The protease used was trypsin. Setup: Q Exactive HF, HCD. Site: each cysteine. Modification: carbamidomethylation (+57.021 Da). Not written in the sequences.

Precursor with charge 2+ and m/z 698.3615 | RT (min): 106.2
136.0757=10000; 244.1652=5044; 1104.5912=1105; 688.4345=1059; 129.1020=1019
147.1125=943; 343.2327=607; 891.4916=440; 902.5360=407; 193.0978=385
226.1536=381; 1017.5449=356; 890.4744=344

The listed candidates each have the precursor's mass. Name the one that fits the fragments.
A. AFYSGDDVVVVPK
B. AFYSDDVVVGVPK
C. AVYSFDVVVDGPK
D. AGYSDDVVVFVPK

(D)

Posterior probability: 99%
Identified fragments:
m/z 147.1125: y1 +K
m/z 244.1652: y2 +P
m/z 343.2327: y3 +V
m/z 688.4345: y6 +VVF
m/z 902.5360: y8 +DV
m/z 1104.5912: y10 +SD
m/z 129.1020: y1-H2O
m/z 226.1536: y2-H2O
m/z 136.0757: Imm-Y